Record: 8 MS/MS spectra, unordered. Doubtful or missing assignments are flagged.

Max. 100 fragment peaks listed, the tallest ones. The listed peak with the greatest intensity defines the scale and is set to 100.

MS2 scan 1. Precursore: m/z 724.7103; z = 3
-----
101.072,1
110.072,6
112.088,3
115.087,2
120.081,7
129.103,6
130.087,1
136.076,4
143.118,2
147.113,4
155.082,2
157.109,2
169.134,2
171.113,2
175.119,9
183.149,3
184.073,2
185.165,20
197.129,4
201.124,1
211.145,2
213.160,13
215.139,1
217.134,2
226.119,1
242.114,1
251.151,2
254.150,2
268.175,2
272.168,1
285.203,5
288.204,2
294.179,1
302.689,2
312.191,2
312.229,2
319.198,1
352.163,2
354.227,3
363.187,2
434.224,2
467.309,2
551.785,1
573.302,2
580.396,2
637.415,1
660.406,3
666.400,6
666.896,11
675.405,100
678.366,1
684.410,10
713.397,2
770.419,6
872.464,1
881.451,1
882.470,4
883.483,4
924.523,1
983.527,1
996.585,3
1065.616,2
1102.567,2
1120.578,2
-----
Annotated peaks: 147.113 [y1 +K], 363.187 [y3 +SE], 434.224 [y4 +A], 882.470 [y8], 1120.578 [y10 +HT], 213.160 [b2 +VI], 312.229 [b3 +V], 129.103 [y1-H2O], 130.087 [y1-NH3], 1102.567 [y10-H2O], 551.785 [y10-H2O(2+)], 713.397 [b14-H3PO4(2+)], 185.165 [a2], 110.072 [imm. H]
Shortlist:
- VIVATS(+79.97)SSLIHTPHTLASEK at M+1 (20%)
- VIVATSSS(+79.97)LIHTPHTLASEK at M+1 (20%)
- VIVATSS(+79.97)SLIHTPHTLASEK at M+1 (20%)
- VIVAT(+79.97)SSSLIHTPHTLASEK at M+1 (15%)

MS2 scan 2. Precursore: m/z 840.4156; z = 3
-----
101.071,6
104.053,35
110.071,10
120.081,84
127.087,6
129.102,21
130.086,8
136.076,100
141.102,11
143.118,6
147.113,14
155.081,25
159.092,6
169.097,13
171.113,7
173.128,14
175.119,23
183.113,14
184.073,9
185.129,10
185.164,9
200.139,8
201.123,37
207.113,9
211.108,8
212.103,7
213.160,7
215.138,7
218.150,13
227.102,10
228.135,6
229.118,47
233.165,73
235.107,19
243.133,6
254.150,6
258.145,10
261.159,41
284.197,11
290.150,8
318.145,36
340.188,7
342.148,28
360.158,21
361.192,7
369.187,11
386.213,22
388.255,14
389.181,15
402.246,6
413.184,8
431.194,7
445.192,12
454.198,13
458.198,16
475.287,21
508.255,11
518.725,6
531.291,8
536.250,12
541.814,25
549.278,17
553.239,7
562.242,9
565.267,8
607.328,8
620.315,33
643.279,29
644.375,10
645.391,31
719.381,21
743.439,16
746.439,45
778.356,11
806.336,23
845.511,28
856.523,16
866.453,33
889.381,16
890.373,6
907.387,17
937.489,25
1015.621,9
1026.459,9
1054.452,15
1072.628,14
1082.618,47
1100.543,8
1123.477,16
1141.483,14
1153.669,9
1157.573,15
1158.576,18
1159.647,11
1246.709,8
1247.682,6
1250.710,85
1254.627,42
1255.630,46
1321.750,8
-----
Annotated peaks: 147.113 [y1 +K], 218.150 [y2 +A], 388.255 [y4 +GL], 475.287 [y5 +S], 645.391 [y7 +GL], 746.439 [y8 +T], 845.511 [y9 +V], 1015.621 [y11 +GL], 1072.628 [y12 +G], 1159.647 [y13 +S], 1246.709 [y14 +S], 458.198 [b4], 643.279 [b6 +GQ], 806.336 [b7 +Y], 907.387 [b8 +T], 454.198 [b8(2+)], 1054.452 [b9 +F], 1141.483 [b10 +S], 129.102 [y1-H2O], 130.086 [y1-NH3], 200.139 [y2-H2O], 201.123 [y2-NH3], 889.381 [b8-H2O], 890.373 [b8-NH3], 445.192 [b8-H2O(2+)], 518.725 [b9-H2O(2+)], 1123.477 [b10-H2O], 562.242 [b10-H2O(2+)], 1026.459 [a9], 228.135 [GGL internal], 258.145 [VTG internal], 101.071 [imm. Q], 104.053 [imm. M], 120.081 [imm. F], 136.076 [imm. Y]
Shortlist:
- RADDGQYTFSMSSGGLVTGLSGLAK at M+1 (99%)
Elemental formula: C107H172N30O38S; Bonds covered: 17 of 24; Order taken from the database: R1-D4, G5-Q6, G15-L16, G19-L20, G22-L23

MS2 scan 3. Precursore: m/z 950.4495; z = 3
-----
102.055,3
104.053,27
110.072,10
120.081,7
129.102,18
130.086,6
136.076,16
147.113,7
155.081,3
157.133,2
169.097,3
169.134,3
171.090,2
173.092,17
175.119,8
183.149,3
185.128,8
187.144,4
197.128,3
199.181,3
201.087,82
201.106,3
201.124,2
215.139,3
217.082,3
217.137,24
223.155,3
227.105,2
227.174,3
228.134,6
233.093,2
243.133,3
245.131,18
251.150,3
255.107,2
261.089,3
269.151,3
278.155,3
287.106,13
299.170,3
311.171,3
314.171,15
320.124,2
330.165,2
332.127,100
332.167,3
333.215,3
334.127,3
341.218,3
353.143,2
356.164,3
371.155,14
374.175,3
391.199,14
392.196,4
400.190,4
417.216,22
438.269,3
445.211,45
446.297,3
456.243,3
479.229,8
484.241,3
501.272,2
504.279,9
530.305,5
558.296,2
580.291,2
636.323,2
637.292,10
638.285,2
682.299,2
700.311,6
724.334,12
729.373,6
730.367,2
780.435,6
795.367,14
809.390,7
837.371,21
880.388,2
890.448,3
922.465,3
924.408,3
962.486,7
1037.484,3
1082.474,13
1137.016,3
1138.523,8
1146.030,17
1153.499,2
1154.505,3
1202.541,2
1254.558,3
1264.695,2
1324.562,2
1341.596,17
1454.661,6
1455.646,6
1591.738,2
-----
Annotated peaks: 147.113 [y1 +K], 278.155 [y2 +M], 392.196 [y3 +N], 479.229 [y4 +S], 637.292 [y6 +GT], 724.334 [y7 +S], 795.367 [y8 +A], 924.408 [y9 +E], 1082.474 [y11 +GT], 1254.558 [y13 +TA], 1341.596 [y14 +S], 1591.738 [y16 +HI], 1146.030 [y23(2+)], 201.087 [b2 +AE], 332.127 [b3 +M], 445.211 [b4 +I], 558.296 [b5 +I], 129.102 [y1-H2O], 130.086 [y1-NH3], 1324.562 [y14-NH3], 1137.016 [y23-H2O(2+)], 173.092 [a2], 417.216 [a4], 169.097 [PA internal], 199.181 [II-CO internal], 201.124 [LS internal], 217.082 [SE internal], 217.137 [MI-CO internal], 223.155 [HI-CO internal], 227.174 [II internal], 245.131 [MI internal], 251.150 [HI internal], 261.089 [EM internal], 330.165 [LSE internal], 356.164 [EMI-H2O internal], 371.155 [PASD internal], 374.175 [EMI internal], 484.241 [PASDL internal], 102.055 [imm. E], 104.053 [imm. M], 110.072 [imm. H]
Shortlist:
- AEMIIPASDLSEHISTAGTEASGTSNMK at M+1 (99%)
Elemental formula: C117H194N32O46S2; Bonds covered: 16 of 27; Order taken from the database: A1-E2, P6-E12, H13-I14, T16-A17, G18-T19, G23-T24

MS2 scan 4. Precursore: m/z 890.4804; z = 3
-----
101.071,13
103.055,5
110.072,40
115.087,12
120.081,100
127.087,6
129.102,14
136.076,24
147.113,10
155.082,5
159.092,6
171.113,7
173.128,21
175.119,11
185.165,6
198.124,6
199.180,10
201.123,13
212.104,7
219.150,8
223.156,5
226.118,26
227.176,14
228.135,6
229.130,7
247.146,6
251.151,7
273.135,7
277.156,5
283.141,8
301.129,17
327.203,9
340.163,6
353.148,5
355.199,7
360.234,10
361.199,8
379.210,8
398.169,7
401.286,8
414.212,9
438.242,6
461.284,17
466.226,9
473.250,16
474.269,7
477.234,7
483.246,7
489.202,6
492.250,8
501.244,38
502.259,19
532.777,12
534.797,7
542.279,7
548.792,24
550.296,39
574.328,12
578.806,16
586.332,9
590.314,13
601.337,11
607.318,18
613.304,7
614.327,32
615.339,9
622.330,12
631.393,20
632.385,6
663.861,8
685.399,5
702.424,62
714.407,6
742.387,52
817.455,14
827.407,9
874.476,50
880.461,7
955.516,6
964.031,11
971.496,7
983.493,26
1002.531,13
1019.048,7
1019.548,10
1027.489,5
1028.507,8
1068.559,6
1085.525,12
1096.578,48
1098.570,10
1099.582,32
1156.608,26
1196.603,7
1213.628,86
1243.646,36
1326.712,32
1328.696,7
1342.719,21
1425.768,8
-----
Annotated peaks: 147.113 [y1 +K], 360.234 [y3 +GR], 461.284 [y4 +T], 631.393 [y6 +GL], 702.424 [y7 +A], 817.455 [y8 +D], 874.476 [y9 +G], 1002.531 [y10 +Q], 1099.582 [y11 +P], 550.296 [y11(2+)], 1156.608 [y12 +G], 578.806 [y12(2+)], 1213.628 [y13 +G], 607.318 [y13(2+)], 1326.712 [y14 +I], 663.861 [y14(2+)], 1425.768 [y15 +V], 964.031 [y20(2+)], 201.123 [b2 +TV], 501.244 [b4 +YH], 614.327 [b5 +I], 742.387 [b6 +Q], 983.493 [b9 +PSG], 492.250 [b9(2+)], 1096.578 [b10 +L], 548.792 [b10(2+)], 1243.646 [b11 +F], 622.330 [b11(2+)], 1342.719 [b12 +V], 129.102 [y1-H2O], 685.399 [y7-NH3], 1196.603 [y13-NH3], 955.516 [y20-NH3(2+)], 1019.048 [y21-H2O(2+)], 1019.548 [y21-NH3(2+)], 483.246 [b9-H2O(2+)], 173.128 [a2], 473.250 [a4], 586.332 [a5], 127.087 [GP-CO internal], 155.082 [GP internal], 171.113 [GL internal], 198.124 [QP-CO internal], 212.104 [GGP internal], 219.150 [FV-CO internal], 223.156 [HI-CO internal], 226.118 [QP internal], 228.135 [IGG internal], 247.146 [FV internal], 251.151 [HI internal], 273.135 [YH-CO internal], 283.141 [GPQ internal], 301.129 [YH internal], 327.203 [VIGG internal], 340.163 [GGPQ internal], 355.199 [PSGL internal], 379.210 [HIQ internal], 398.169 [PQGD internal], 414.212 [YHI internal], 601.337 [PSGLFV internal], 101.071 [imm. Q], 110.072 [imm. H], 120.081 [imm. F], 136.076 [imm. Y]
Shortlist:
- TVYHIQPSGLFVIGGPQGDAGLTGRK at M+1 (99%)
Elemental formula: C120H190N34O35; Bonds covered: 19 of 25; Order taken from the database: T1-V2, Y3-H4, P7-G9, G21-L22, G24-R25

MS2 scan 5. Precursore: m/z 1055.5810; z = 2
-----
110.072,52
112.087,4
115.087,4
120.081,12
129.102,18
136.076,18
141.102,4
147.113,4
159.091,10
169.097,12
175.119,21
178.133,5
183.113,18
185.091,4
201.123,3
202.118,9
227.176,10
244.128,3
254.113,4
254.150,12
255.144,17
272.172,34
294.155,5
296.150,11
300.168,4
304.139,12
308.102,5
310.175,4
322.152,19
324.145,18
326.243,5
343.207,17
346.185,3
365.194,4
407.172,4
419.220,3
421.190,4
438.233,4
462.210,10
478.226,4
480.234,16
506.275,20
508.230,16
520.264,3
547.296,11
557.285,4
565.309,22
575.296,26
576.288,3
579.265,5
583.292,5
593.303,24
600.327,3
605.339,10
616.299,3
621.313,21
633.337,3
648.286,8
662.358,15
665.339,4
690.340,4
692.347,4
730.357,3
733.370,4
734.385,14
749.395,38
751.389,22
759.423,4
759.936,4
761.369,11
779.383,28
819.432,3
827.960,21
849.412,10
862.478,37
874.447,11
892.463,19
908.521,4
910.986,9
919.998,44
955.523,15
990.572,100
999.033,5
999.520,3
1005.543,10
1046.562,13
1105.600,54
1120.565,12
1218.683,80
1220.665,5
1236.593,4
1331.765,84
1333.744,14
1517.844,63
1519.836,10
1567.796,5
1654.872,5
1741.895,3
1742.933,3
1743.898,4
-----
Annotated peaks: 175.119 [y1 +R], 272.172 [y2 +P], 343.207 [y3 +A], 506.275 [y4 +Y], 605.339 [y5 +V], 662.358 [y6 +G], 749.395 [y7 +S], 862.478 [y8 +L], 990.572 [y9 +K], 1105.600 [y10 +D], 1218.683 [y11 +L], 1331.765 [y12 +L], 1517.844 [y13 +W], 759.423 [y13(2+)], 827.960 [y14(2+) +H], 955.523 [y17(2+) +APS], 999.033 [y18(2+) +S], 201.123 [b2 +LS], 593.303 [b6], 779.383 [b7 +W], 892.463 [b8 +L], 1005.543 [b9 +L], 1120.565 [b10 +D], 919.998 [b17(2+)], 255.144 [y2-NH3], 183.113 [b2-H2O], 254.150 [b3-H2O], 438.233 [b5-H2O], 575.296 [b6-H2O], 761.369 [b7-H2O], 874.447 [b8-H2O], 910.986 [b17-H2O(2+)], 565.309 [a6], 751.389 [a7], 1046.562 [precursor-H2O(2+)], 141.102 [AP-CO internal], 169.097 [AP internal], 185.091 [PS internal], 227.176 [LL internal], 244.128 [DK internal], 296.150 [HW-CO internal], 300.168 [WL internal], 304.139 [PSH-H2O internal], 322.152 [PSH internal], 324.145 [HW internal], 508.230 [PSHW internal], 621.313 [PSHWL internal], 110.072 [imm. H], 112.087 [imm. R-NH3], 136.076 [imm. Y], 159.091 [imm. W]
Shortlist:
- LSAPSHWLLDKLSGVYAPR (99%)
Elemental formula: C98H152N26O26; Precursor mass error: +4.9 ppm; Bonds covered: 16 of 18; Order taken from the database: A3-S5

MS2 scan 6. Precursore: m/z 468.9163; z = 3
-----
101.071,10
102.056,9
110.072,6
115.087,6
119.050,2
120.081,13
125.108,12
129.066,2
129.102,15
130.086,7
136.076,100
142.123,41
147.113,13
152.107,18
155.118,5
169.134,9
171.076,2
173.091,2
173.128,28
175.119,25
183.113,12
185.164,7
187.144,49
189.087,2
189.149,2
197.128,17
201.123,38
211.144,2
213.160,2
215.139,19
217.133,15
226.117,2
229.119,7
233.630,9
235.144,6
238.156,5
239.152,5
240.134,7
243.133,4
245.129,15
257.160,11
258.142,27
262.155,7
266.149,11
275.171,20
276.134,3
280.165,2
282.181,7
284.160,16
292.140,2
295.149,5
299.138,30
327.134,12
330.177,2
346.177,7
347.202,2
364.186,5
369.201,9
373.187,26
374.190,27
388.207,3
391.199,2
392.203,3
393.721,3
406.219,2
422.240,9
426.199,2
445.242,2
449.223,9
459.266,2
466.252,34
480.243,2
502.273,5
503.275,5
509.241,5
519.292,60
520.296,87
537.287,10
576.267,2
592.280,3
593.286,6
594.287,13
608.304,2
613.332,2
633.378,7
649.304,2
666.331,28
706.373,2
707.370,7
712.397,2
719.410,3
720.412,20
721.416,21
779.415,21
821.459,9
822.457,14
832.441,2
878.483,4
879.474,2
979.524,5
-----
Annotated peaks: -
Shortlist: no reliable match

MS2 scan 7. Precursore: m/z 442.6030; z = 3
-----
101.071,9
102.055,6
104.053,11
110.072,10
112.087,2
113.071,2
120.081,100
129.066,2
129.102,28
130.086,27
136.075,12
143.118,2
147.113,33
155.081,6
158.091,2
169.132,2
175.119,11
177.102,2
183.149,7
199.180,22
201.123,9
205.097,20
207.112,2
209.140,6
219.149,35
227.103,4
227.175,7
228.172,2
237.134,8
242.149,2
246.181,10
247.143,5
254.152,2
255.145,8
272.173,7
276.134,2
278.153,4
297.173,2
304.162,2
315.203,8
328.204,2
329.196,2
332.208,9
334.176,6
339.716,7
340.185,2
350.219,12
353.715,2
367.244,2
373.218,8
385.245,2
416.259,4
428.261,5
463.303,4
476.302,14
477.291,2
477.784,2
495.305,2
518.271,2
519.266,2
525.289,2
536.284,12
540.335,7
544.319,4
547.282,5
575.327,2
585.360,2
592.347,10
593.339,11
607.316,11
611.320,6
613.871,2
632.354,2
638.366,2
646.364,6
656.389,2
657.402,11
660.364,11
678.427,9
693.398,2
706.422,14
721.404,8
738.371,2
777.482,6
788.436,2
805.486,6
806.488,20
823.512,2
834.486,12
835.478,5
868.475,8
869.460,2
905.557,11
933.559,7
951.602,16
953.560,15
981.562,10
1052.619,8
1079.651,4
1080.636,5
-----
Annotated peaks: -
Shortlist: unknown

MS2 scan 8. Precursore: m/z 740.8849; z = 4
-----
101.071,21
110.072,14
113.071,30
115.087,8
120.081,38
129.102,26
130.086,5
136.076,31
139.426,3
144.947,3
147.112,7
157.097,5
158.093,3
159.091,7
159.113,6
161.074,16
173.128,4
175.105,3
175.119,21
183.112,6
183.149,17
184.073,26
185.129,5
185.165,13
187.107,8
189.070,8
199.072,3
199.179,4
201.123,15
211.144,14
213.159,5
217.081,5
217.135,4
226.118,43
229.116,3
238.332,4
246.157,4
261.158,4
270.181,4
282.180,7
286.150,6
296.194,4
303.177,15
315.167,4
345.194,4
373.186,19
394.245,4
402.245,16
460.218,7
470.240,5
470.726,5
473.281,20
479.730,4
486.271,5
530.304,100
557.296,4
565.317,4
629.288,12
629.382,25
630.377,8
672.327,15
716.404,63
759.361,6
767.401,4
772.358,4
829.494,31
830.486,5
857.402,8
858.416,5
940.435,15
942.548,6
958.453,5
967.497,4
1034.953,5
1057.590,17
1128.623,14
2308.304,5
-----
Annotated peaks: 175.119 [y1 +R], 246.157 [y2 +A], 303.177 [y3 +G], 402.245 [y4 +V], 473.281 [y5 +A], 530.304 [y6 +G], 629.382 [y7 +V], 716.404 [y8 +S], 829.494 [y9 +L], 1057.590 [y11 +DL], 1128.623 [y12 +A], 189.070 [b2 +GM], 470.240 [b5 +PLA], 158.093 [y1-NH3], 286.150 [y3-NH3], 161.074 [a2], 129.102 [VG-CO internal], 157.097 [VG internal], 159.113 [SV-CO internal], 173.128 [IS-CO internal], 183.112 [IS-H2O internal], 183.149 [PL-CO internal], 185.129 [LA internal], 187.107 [SV internal], 199.072 [SE-H2O internal], 201.123 [IS internal], 211.144 [PL internal], 217.081 [SE internal], 226.118 [PQ internal], 229.116 [LD internal], 261.158 [FL internal], 282.180 [PLA internal], 315.167 [SVGA internal], 373.186 [PQF internal], 460.218 [SPQF internal], 486.271 [PQFL internal], 101.071 [imm. Q], 120.081 [imm. F]
Shortlist:
- GMPLASEMLDTISPQFLADLLSVGAVGAR at M+1 (75%)
- GMPLASEMLDTISPQ(+0.98)FLADLLSVGAVGAR (10%)

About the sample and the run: Species of origin: Neurospora crassa. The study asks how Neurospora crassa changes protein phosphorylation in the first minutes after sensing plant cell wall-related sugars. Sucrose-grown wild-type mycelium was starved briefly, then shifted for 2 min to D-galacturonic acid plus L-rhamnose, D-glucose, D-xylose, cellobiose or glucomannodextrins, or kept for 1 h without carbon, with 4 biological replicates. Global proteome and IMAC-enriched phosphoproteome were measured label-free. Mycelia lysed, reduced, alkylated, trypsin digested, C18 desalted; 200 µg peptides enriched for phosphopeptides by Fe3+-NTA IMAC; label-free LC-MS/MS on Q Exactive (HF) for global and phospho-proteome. The proteins underwent trypsin digestion.